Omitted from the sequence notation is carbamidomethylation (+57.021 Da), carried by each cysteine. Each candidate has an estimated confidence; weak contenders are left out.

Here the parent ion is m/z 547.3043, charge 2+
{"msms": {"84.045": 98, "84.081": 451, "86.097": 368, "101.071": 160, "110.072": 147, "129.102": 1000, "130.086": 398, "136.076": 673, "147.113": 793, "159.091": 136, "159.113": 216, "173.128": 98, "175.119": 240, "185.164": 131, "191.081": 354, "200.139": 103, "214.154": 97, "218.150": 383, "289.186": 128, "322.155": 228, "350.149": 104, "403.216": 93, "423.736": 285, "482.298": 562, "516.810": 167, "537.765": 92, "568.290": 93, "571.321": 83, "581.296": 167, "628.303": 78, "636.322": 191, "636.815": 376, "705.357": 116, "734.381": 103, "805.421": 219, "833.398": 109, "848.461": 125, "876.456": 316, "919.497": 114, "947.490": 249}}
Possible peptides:
- ARLTEYAAAK - firm
Molecular formula: C48H80N14O15; Intensity explained: 58%; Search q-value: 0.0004; Order not shown by the fragments: A1-E5
Fragment matches: {"immonium E-H2O": 84.045, "immonium K-NH3": 84.081, "immonium L/I": 86.097, "y1-H2O": 129.102, "y1-NH3": 130.086, "immonium Y": 136.076, "y1": 147.113, "y2-H2O": 200.139, "y2": 218.150, "y3": 289.186, "b7²⁺": 403.216, "b5": 571.321, "b6": 734.381, "b7": 805.421, "y8-H2O": 848.461, "b8": 876.456, "a9": 919.497, "b9": 947.490}

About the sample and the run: Digest: trypsin.